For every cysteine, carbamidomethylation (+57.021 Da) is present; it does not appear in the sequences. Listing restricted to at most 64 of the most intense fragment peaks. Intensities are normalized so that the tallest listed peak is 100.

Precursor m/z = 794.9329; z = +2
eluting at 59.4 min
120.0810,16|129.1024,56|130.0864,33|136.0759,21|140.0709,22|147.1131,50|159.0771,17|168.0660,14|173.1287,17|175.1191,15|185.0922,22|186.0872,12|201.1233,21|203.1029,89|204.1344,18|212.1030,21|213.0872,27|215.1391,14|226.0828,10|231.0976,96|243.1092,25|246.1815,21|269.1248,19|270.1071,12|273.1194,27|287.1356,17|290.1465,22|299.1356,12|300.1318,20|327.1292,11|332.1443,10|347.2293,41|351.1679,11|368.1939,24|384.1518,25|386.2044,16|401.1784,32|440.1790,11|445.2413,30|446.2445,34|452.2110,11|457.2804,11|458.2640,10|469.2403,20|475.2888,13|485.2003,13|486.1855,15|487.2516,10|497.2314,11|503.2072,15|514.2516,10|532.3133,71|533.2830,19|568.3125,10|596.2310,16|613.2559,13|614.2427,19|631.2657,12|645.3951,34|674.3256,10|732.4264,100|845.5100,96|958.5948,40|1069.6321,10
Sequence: TETGNQIISLGQTVK
Confidence: 0.99
Could also be: none close
Modified residues: none
Formula: C67H117N19O25
Calculated monoisotopic mass: 1587.8468 Da
Mass error: +2.8 ppm
Intensity explained: 70%
Bond coverage: 12 of 14
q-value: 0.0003
Protein match: HTH cro/C1-type domain-containing protein (TDE_2608, Q73JG7)
Residues: 190-204
Organism: Treponema denticola
Measured neutral mass: 1587.851 Da
Matched peaks: y1 at 147.11, y2 at 246.18, y3 at 347.23, y4 at 475.29, y5 at 532.31, y6 at 645.40, y7 at 732.43, y8 at 845.51, y9 at 958.59, b2 at 231.10, b3 at 332.14, b5 at 503.21, b6 at 631.27, y1-H2O at 129.10, y1-NH3 at 130.09, y4-H2O at 457.28, y4-NH3 at 458.26, y10-NH3 at 1069.63, b2-H2O at 213.09, b5-H2O at 485.20, b5-NH3 at 486.19, b6-H2O at 613.26, b6-NH3 at 614.24, a2 at 203.10, internal TG at 159.08, internal IS-CO at 173.13, internal GQ at 186.09, internal IS at 201.12, internal NQ at 243.11, internal GQT-H2O at 269.12, internal TGN at 273.12, internal GQT at 287.14, internal GNQ at 300.13, internal SLGQ at 386.20, internal TGNQ at 401.18

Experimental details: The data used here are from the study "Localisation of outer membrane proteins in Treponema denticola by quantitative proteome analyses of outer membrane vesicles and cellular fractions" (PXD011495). Source organism: Treponema denticola ATCC 35405. The sample: strain: ATCC 35405. Protease for the digest: trypsin. MS/MS on Q Exactive, fragmentation by HCD.